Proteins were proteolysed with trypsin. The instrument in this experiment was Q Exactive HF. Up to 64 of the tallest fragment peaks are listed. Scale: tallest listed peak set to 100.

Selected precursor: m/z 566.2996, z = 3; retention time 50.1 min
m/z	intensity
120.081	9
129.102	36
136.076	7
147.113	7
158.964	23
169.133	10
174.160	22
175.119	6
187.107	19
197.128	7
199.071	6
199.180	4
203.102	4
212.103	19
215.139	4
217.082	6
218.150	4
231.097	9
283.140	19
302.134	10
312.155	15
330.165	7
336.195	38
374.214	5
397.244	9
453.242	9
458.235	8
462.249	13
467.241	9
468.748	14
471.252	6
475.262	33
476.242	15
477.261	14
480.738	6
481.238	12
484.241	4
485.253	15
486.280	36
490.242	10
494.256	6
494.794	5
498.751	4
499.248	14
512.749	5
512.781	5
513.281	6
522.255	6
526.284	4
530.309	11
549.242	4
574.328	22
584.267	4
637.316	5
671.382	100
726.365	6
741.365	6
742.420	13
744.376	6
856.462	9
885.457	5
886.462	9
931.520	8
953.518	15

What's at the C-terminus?
Arginine [R].

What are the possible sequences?
ESLITEAPNAPVTAQR
Estimated confidence: confident, 99%

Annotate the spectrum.
169.133,internal PV-CO
175.119,y(1)
197.128,internal PV
199.071,b(2)-H2O
203.102,internal TE-CO
212.103,internal PN
215.139,internal IT
217.082,b(2)
231.097,internal TE
283.140,internal APN
302.134,internal TEA
312.155,b(3)-H2O
330.165,b(3)
336.195,y(6) 2+
374.214,y(3)
458.235,y(4)-NH3
468.748,y(9)-NH3 2+
475.262,y(4)
477.261,y(9) 2+
512.781,y(10) 2+
513.281,y(10) 2+ isotope
526.284,b(5)-H2O
574.328,y(5)
671.382,y(6)
726.365,b(7)-H2O
742.420,y(7)
744.376,b(7)
856.462,y(8)
953.518,y(9)

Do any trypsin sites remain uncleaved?
There are none.

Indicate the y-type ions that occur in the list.
y1, y3, y4, y5, y6, y7, y8, y9 and y10.